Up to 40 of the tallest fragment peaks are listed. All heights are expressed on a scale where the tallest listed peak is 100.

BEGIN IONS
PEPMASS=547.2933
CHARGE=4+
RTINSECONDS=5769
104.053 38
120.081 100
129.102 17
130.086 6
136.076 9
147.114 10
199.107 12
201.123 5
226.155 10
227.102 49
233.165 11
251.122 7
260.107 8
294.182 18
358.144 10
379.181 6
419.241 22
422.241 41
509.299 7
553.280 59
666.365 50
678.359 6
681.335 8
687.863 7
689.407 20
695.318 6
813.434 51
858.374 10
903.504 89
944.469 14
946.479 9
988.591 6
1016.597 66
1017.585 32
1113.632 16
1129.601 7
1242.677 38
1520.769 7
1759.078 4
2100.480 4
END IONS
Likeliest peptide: KPHLNVVDLPEMFLMGAFK - very high
Formula: C102H160N24O25S2
Calculated mass: 2185.1428 Da
Precursor mass error: +0.6 ppm
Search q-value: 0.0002
From protein: MIP05510p (CG12973, Q9VP43)
Location: 588-606
Protein's organism: Drosophila melanogaster
Measured neutral mass: 2185.144 Da
Order taken from the database: K1-P2, H3-V6, V7-D8, G16-A17
Matched peaks:
147.114: y1
294.182: y2
422.241: y4
553.280: y5
666.365: y6
813.434: y7
944.469: y8
226.155: b2
689.407: b6
903.504: b8
1016.597: b9
1113.632: b10
1242.677: b11
1520.769: b13
129.102: y1-18
130.086: y1-17
678.359: b12-18^2
988.591: a9
199.107: PE-28 internal
227.102: PE internal
260.107: MGA internal
358.144: PEM internal
104.053: immonium M
120.081: immonium F
Another precursor seems to contribute: DREFFYVFDPFR (3+), giving y3 419.241, y5 681.335, b5 695.318, b6 858.374

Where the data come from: The sample was obtained from Drosophila melanogaster. Experimental condition: strain: w1118; material: sperm from seminal vesicles; time: 7 days old; medium: cornmeal medium. Protein cleavage by trypsin. The measurements were made on Q Exactive.